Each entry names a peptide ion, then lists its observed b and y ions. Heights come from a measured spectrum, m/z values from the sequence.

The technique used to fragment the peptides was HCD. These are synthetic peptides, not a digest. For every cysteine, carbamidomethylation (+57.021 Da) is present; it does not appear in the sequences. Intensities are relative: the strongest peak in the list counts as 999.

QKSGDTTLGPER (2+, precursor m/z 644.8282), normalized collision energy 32
175.119	147	y1
257.161	44	b2
304.162	10	y2
344.193	50	b3
401.214	125	y3
458.236	477	y4
516.241	19	b5
557.772	14	b11^2+
571.320	186	y5
580.799	175	y11^2+
672.367	203	y6
773.415	410	y7
888.442	105	y8
945.464	250	y9
1032.496	999	y10
1114.537	7	b11
1160.591	22	y11

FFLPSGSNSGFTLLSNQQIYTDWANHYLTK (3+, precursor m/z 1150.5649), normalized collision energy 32
147.113	66	y1
248.160	101	y2
295.144	999	b2
361.245	67	y3
408.228	75	b3
516.767	39	y8^2+
524.308	120	y4
574.280	34	y9^2+
624.804	36	y10^2+
661.367	120	y5
706.336	80	y11^2+
762.878	45	y12^2+
775.410	122	y6
846.447	136	y7
947.958	29	y15^2+
991.474	43	y16^2+
1032.526	214	y8
1048.016	32	y17^2+
1104.558	21	y18^2+
1141.531	19	b11
1147.553	134	y9
1155.082	26	y19^2+
1228.616	25	y20^2+
1248.601	218	y10
1257.127	38	y21^2+
1300.643	22	y22^2+
1411.664	350	y11
1473.207	29	y26^2+
1521.733	127	y27^2+
1524.748	120	y12
1652.807	47	y13
1981.940	51	y16

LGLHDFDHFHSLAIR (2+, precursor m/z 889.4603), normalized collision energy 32
171.113	29	b2
175.119	262	y1
284.197	17	b3
288.203	59	y2
359.240	129	y3
421.256	195	b4
472.324	100	y4
490.775	32	y8^2+
536.283	309	b5
559.356	272	y5
610.286	22	b10^2+
621.823	100	y10^2+
653.802	52	b11^2+
679.336	184	y11^2+
683.351	62	b6
696.415	446	y6
710.344	35	b12^2+
745.862	104	b13^2+
747.865	941	y12^2+
798.378	280	b7
804.408	163	y13^2+
832.918	288	y14^2+
843.484	368	y7
935.437	160	b8
980.542	999	y8
1082.505	111	b9
1095.569	389	y9
1219.564	89	b10
1242.638	514	y10
1306.596	24	b11
1357.665	639	y11
1419.680	33	b12
1490.718	66	b13
1494.724	99	y12
1603.802	47	b14

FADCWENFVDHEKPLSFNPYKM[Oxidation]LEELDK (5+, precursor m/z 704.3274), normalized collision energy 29
147.113	369	y1
219.113	999	b2
262.140	131	y2
334.140	352	b3
341.179	47	y8^3+
375.224	162	y3
447.218	64	y7^2+
494.170	116	b4
504.266	173	y4
613.978	90	y15^3+
641.323	513	y10^2+
680.250	111	b5
745.377	232	y18^3+
746.393	178	y6
783.719	209	y19^3+
815.395	261	y13^2+
816.742	300	y20^3+
865.765	220	y21^3+
893.428	258	y7
903.779	397	y22^3+
920.464	338	y15^2+
946.793	331	y23^3+
1008.820	286	y24^3+
1021.523	116	y8
1281.640	116	y10

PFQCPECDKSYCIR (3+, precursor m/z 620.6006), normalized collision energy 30
175.119	95	y1
245.128	345	b2
288.203	24	y2
306.152	7	y4^2+
373.187	199	b3
413.716	61	y6^2+
448.234	97	y3
471.229	18	y7^2+
533.218	201	b4
551.244	161	y8^2+
611.297	182	y4
615.766	87	y9^2+
630.270	53	b5
664.292	999	y10^2+
698.329	446	y5
744.307	913	y11^2+
759.313	41	b6
808.337	403	y12^2+
826.424	172	y6
881.871	660	y13^2+
919.344	13	b7
941.451	124	y7
1034.371	35	b8
1101.482	140	y8
1230.524	59	y9
1327.577	355	y10
1487.608	46	y11

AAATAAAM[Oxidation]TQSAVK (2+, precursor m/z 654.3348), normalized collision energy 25
143.081	174	b2
147.113	318	y1
214.119	202	b3
246.181	90	y2
315.166	373	b4
386.203	357	b5
404.250	146	y4
457.241	236	b6
461.737	68	y9^2+
528.278	93	b7
532.309	104	y5
547.779	433	y11^2+
583.298	251	y12^2+
633.357	180	y6
675.313	76	b8
780.392	305	y7
851.429	809	y8
922.466	999	y9
993.503	534	y10
1094.551	271	y11

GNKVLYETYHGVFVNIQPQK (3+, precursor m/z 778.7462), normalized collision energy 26
147.113	125	y1
300.167	219	b3
372.224	699	y3
399.235	519	b4
500.283	39	y4
512.319	180	b5
603.301	143	b10^2+
631.812	174	b11^2+
633.851	174	y11^2+
681.346	184	b12^2+
727.410	147	y6
754.880	55	b13^2+
765.907	110	y13^2+
804.414	44	b14^2+
804.425	44	b7
826.478	91	y7
830.428	98	y14^2+
861.436	129	b15^2+
911.960	608	y15^2+
917.978	101	b16^2+
968.502	999	y16^2+
973.547	302	y8
982.007	201	b17^2+
1018.036	769	y17^2+
1068.536	50	b9
1129.636	252	y10
1266.695	39	y11

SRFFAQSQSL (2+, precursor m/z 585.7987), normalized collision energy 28
132.102	268	y1
219.134	633	y2
244.140	90	b2
305.161	48	b5^2+
347.193	51	y3
369.190	145	b6^2+
391.209	46	b3
412.706	133	b7^2+
434.225	66	y4
476.735	38	b8^2+
520.251	246	b9^2+
538.277	275	b4
562.283	29	y5
609.314	433	b5
633.320	17	y6
737.373	999	b6
780.389	12	y7
824.405	405	b7
952.464	822	b8
1039.496	188	b9

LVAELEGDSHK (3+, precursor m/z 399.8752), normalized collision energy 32
147.113	106	y1
186.106	33	y3^2+
213.160	394	b2
243.619	22	y4^2+
272.130	53	y5^2+
284.172	240	y2
284.197	100	b3
336.651	25	y6^2+
371.204	483	y3
393.193	158	y7^2+
413.239	158	b4
457.714	35	y8^2+
486.231	113	y4
493.233	63	y9^2+
526.324	9	b5
542.767	11	y10^2+
543.252	999	y5
672.295	715	y6
785.379	655	y7
914.421	131	y8
985.458	86	y9